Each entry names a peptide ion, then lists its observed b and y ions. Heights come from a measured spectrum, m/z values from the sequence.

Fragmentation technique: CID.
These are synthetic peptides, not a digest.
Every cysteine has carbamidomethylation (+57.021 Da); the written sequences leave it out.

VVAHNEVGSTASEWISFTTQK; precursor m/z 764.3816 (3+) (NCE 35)
261.145  2 (b5 2+)
270.181  1 (b3)
275.171  5 (y2)
356.187  2 (y6 2+)
376.219  31 (y3)
407.240  2 (b4)
447.227  4 (b9 2+)
477.267  32 (y4)
497.751  5 (b10 2+)
505.769  7 (y8 2+)
521.283  2 (b5)
533.270  5 (b11 2+)
570.290  1 (y9 2+)
576.786  5 (b12 2+)
613.806  10 (y10 2+)
624.335  39 (y5)
641.307  17 (b13 2+)
649.325  7 (y11 2+)
650.326  10 (b6)
699.849  24 (y12 2+)
711.367  100 (y6)
734.347  49 (b14 2+)
743.365  13 (y13 2+)
749.394  18 (b7)
771.875  1 (y14 2+)
790.889  58 (b15 2+)
806.416  8 (b8)
821.410  1 (y15 2+)
824.451  31 (y7)
834.405  35 (b16 2+)
885.931  4 (y16 2+)
893.448  5 (b9)
907.939  30 (b17 2+)
942.952  4 (y17 2+)
958.463  48 (b18 2+)
994.495  6 (b10)
1008.987  6 (b19 2+)
1010.531  26 (y8)
1011.482  7 (y18 2+)
1047.000  1 (y19 2+)
1065.532  8 (b11)
1073.016  17 (b20 2+)
1096.535  4 (y20 2+)
1139.573  6 (y9)
1152.564  4 (b12)
1226.605  10 (y10)
1281.607  8 (b13)
1297.642  2 (y11)
1398.690  1 (y12)

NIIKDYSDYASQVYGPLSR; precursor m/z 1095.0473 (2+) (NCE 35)
341.218  6 (b3)
469.313  2 (b4)
472.288  15 (y4)
503.769  1 (y9 2+)
529.309  53 (y5)
584.340  18 (b5)
692.373  82 (y6)
747.404  16 (b6)
791.441  39 (y7)
834.436  7 (b7)
859.407  1 (b15 2+)
919.500  25 (y8)
924.942  63 (y16 2+)
949.463  41 (b8)
964.475  2 (b17 2+)
981.484  76 (y17 2+)
1006.532  69 (y9)
1007.991  24 (b18 2+)
1038.026  5 (y18 2+)
1077.569  79 (y10)
1112.526  9 (b9)
1183.563  21 (b10)
1240.632  100 (y11)
1270.595  14 (b11)
1355.659  36 (y12)
1398.654  15 (b12)
1442.691  58 (y13)
1497.722  36 (b13)
1605.754  49 (y14)
1660.785  35 (b14)
1717.807  9 (b15)
1720.781  69 (y15)
1848.876  21 (y16)
1927.944  6 (b17)
1961.960  3 (y17)

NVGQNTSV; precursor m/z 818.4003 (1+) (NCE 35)
271.140  2 (b3)
399.199  23 (b4)
420.209  10 (y4)
513.242  50 (b5)
548.267  16 (y5)
605.289  67 (y6)
614.289  84 (b6)
701.321  100 (b7)
704.357  44 (y7)

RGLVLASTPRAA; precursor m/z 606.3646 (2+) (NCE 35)
327.214  6 (b3)
393.727  1 (y8 2+)
399.745  1 (b8 2+)
414.246  16 (y4)
426.282  8 (b4)
443.261  4 (y9 2+)
448.272  1 (b9 2+)
499.803  7 (y10 2+)
515.294  6 (y5)
526.322  100 (b10 2+)
528.314  3 (y11 2+)
539.366  20 (b5)
561.841  36 (b11 2+)
610.404  10 (b6)
673.363  13 (y7)
697.436  11 (b7)
786.447  19 (y8)
798.483  59 (b8)
885.515  11 (y9)
895.536  3 (b9)
998.599  9 (y10)
1055.621  28 (y11)

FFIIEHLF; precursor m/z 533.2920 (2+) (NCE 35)
166.086  4 (y1)
279.170  2 (y2)
295.144  61 (b2)
386.224  4 (y6 2+)
394.211  1 (b6 2+)
408.228  20 (b3)
416.229  6 (y3)
450.753  7 (b7 2+)
459.758  4 (y7 2+)
521.312  7 (b4)
545.272  16 (y4)
650.355  2 (b5)
658.356  47 (y5)
771.440  100 (y6)
787.414  3 (b6)
900.498  10 (b7)
918.508  4 (y7)